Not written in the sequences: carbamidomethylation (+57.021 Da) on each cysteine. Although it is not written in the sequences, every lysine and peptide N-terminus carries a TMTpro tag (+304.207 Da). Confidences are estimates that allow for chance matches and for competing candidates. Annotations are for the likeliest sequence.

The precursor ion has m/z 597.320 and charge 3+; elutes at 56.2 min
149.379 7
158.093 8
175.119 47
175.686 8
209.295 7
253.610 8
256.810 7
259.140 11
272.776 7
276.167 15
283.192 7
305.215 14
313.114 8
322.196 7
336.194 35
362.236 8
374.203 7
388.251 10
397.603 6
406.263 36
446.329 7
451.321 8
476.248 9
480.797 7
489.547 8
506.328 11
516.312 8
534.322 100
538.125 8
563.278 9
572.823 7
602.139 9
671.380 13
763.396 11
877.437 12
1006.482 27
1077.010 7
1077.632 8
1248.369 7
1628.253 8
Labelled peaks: 175.119 y1 +R; 276.167 y2 +T; 476.248 y4 +AE; 563.278 y5 +S; 763.396 y7 +SL; 877.437 y8 +N; 1006.482 y9 +E; 406.263 b1 +T; 534.322 b2 +Q; 671.380 b3 +H; 336.194 b3²⁺; 158.093 y1-NH3; 259.140 y2-NH3; 516.312 b2-H2O; 506.328 a2; 305.215 cleaved tag
Match: TQHLENSLSAETR
Certainty: 0.99
PTMs: only the fixed ones
Molecular formula: C68[13C]7H125N21[15N]2O27
Calculated monoisotopic mass: 1788.9291 Da
Share of listed intensity explained: 67%
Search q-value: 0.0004
From protein: Macoilin (Maco1, Q4V7D3)
Organism: Rattus norvegicus
Neutral mass: 1788.938 Da
Order not shown by the fragments: S7-L8, A10-E11

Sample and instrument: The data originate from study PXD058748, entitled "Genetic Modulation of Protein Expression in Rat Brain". Origin (species): Rattus norvegicus. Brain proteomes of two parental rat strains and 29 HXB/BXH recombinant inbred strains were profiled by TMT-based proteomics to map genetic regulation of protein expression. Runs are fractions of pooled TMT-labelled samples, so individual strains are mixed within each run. Recorded for this sample: material: whole brain. Proteolysis: trypsin. Acquisition details: instrument Orbitrap Fusion, fragmentation HCD.